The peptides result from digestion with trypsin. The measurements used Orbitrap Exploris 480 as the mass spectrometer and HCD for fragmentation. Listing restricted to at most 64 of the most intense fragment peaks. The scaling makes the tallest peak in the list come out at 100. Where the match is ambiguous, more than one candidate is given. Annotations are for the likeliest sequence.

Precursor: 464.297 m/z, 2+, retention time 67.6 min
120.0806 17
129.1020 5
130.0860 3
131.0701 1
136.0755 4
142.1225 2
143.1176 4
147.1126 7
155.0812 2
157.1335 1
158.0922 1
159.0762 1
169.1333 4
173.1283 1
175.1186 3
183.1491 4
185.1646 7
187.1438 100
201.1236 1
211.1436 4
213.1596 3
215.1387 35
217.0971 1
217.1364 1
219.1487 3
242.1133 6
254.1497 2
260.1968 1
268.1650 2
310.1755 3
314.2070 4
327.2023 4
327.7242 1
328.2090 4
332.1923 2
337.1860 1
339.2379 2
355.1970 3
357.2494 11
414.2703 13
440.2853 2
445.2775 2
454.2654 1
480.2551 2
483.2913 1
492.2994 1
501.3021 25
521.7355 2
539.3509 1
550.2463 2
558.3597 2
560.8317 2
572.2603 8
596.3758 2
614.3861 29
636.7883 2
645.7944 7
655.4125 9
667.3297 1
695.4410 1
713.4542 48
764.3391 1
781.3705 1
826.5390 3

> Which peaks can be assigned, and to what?
147.1126 y1 +K | 260.1968 y2 +L | 357.2494 y3 +P | 414.2703 y4 +G | 501.3021 y5 +S | 614.3861 y6 +L | 713.4542 y7 +V | 826.5390 y8 +L | 215.1387 b2 +TL | 314.2070 b3 +V | 129.1020 y1-H2O | 130.0860 y1-NH3 | 339.2379 y3-H2O | 483.2913 y5-H2O | 596.3758 y6-H2O | 695.4410 y7-H2O | 187.1438 a2 | 155.0812 internal-GP | 173.1283 internal-LS-CO | 183.1491 internal-PL-CO | 185.1646 internal-LV-CO | 201.1236 internal-LS | 211.1436 internal-PL | 213.1596 internal-LV | 242.1133 internal-SGP | 268.1650 internal-GPL | 355.1970 internal-LSGP

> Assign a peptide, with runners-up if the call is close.
TLVLSGPLK 99%

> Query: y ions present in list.
y1, y2, y3, y4, y5, y6, y7 and y8.